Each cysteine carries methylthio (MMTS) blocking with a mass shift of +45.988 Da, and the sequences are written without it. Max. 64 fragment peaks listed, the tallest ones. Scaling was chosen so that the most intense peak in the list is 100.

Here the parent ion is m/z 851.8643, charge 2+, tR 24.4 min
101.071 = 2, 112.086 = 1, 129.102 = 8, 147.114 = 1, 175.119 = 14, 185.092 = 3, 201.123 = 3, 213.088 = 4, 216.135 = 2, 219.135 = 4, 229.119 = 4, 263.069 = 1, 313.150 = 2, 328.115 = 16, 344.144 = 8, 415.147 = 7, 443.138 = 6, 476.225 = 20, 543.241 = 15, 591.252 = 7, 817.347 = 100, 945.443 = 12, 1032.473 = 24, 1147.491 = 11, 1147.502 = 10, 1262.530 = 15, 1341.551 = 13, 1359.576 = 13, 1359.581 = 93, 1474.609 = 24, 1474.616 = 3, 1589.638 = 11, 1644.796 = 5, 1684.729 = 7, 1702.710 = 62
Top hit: IDDPDDSKPEDWDR
Match confidence: secure
Elemental formula: C71H103N19O30
Theoretical neutral mass: 1701.7118 Da
Cleavages seen: 11 of 13
Measured neutral mass: 1701.714 Da
Residues the ladder does not order: P9-E10, W12-D13
Ion assignments: 817.347: y6+; 1359.581: y11+; 1702.710: prec+; 1474.609: y12+; 1032.473: y8+; 476.225: y3+; 328.115: internal DDP; 1262.530: y10+; 543.241: internal PDDSK; 175.119: y1+; 945.443: y7+; 1589.638: y13+; 1147.502: y9+; 344.144: b3+; 591.252: y4+; 415.147: internal PDDS; 443.138: internal DDPD; 213.088: internal DP; 229.119: b2+; 201.123: a2+; 185.092: internal DP-CO; 216.135: internal SK; 112.086: imm(R-NH3)

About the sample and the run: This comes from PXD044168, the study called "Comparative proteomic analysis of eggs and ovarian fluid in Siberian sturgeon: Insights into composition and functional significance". organism=Acipenser baerii. Digestion: trypsin. Data acquired on Orbitrap Exploris 480.